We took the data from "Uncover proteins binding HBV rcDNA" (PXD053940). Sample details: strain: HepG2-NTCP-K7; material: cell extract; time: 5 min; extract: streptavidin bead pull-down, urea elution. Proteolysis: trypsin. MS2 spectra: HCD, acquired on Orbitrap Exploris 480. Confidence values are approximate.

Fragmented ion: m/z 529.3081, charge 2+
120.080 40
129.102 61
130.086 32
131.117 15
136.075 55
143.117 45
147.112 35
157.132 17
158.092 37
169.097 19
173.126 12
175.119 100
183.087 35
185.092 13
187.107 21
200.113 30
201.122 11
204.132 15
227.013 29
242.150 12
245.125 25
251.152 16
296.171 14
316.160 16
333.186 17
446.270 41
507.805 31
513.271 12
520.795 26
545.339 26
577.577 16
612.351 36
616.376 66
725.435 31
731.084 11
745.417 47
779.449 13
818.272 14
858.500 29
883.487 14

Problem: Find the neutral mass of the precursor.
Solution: 1056.602 Da, i.e. (m/z − 1.00728) × 2.

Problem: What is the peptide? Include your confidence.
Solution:
- (carb)-RLEAVLASR	very likely, 90%

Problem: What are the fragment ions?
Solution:
175.119 → y1
333.186 → y3
446.270 → y4
545.339 → y5
616.376 → y6
745.417 → y7
858.500 → y8
200.113 → b1
513.271 → b4
725.435 → b6
883.487 → b8
158.092 → y1-NH3
245.125 → y2-NH3
316.160 → y3-NH3
296.171 → b2-NH3
520.795 → parent-NH3^2

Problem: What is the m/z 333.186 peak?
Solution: Assignment for m/z 333.186: y3, i.e. the last 3 residues (ASR), charge 1+.

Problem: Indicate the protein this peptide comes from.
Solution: Nucleolar complex protein 4 homolog (NOC4L, Q9BVI4), residues 17 to 25.

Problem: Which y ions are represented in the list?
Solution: y1, y3, y4, y5, y6, y7 and y8.